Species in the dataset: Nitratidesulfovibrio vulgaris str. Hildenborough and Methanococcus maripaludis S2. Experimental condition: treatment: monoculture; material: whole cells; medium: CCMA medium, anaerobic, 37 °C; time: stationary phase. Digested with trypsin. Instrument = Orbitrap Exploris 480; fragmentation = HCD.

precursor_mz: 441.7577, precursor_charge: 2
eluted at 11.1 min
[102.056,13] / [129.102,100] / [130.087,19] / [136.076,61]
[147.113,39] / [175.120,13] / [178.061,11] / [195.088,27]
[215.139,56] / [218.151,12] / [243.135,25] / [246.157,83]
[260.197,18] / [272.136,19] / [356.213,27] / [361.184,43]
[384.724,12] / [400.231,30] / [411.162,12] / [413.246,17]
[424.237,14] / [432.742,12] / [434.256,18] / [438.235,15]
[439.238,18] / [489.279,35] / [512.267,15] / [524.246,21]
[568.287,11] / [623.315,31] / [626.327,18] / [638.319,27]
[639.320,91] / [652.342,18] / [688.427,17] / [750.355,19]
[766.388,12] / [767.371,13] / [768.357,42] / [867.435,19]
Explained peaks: y1-H2O (129.10) | y1-NH3 (130.09) | y1 (147.11) | b2 (195.09) | y2 (260.20) | b4 (411.16) | y7++ (413.25) | b5 (524.25) | b6 (623.32) | y6 (688.43)
Best hit: GHDTIVIK
Estimated probability: 0.50
Lower-ranked matches: GHDTIVLK (0.50)
Leucine and isoleucine cannot be told apart here.
Observed mass: 881.501 Da
Another precursor seems to contribute: RDKPELGVTNYKDAR/4 at m/z 441.24, with y1 (175.12) | y2 (246.16) | b2 (272.14) | y3 (361.18) | b3 (400.23) | y4 (489.28) | b5 (626.33) | y5 (652.34) | y6 (766.39) | y7 (867.44)